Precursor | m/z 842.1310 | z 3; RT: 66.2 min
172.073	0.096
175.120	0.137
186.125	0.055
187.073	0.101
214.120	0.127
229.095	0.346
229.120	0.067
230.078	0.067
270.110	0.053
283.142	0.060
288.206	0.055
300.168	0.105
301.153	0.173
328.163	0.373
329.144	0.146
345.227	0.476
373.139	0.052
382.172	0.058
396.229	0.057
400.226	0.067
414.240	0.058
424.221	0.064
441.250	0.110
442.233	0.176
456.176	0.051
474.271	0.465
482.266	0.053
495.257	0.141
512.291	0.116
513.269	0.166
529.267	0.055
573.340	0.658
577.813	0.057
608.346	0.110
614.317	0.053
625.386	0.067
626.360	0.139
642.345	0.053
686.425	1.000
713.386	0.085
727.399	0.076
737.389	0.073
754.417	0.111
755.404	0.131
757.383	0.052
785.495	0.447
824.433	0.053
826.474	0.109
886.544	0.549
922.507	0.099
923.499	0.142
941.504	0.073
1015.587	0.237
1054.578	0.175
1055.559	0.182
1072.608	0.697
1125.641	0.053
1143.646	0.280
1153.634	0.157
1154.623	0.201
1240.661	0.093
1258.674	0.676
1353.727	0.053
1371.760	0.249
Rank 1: NGGVIALESVNVIDAGETVLVEGLR
Estimated probability: 0.99
Modifications: none; Formula: C109H186N30O38; Calculated monoisotopic mass: 2523.3544 Da; Bonds covered: 19 of 24; Precursor neutral mass: 2523.371 Da; Order taken from the database: N1-G2, L7-E8, S9-V12
Peak identities: 686.425 [y6] | 1072.608 [y10] | 1258.674 [y12] | 573.340 [y5] | 886.544 [y8] | 345.227 [y3] | 474.271 [y4] | 785.495 [y7] | 328.163 [b4] | 229.095 [b3] | 1143.646 [y11] | 1371.760 [y13] | 1015.587 [y9] | 442.233 [NVID internal] | 301.153 [SVN internal] | 1153.634 [b12] | 923.499 [b10-NH3] | 495.257 [b6-NH3] | 175.120 [y1] | 214.120 [VN internal] | 512.291 [b6] | 754.417 [b8] | 608.346 [b7-NH3] | 441.250 [b5] | 300.168 [a4] | 187.073 [DA internal] | 922.507 [b10-H2O] | 172.073 [b2] | 1240.661 [y12-H2O] | 727.399 [y14-NH3(2+)] | 941.504 [y18-H2O(2+)] | 737.389 [b8-NH3] | 229.120 [ID internal] | 424.221 [b5-NH3] | 283.142 [SVN-H2O internal] | 288.206 [y2] | 186.125 [VN-CO internal] | 1125.641 [y11-H2O] | 373.139 [DAGE internal]

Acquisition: The origin of the sample is Homo sapiens. Enzyme used for proteolysis: trypsin. The experiment used HCD for fragmentation.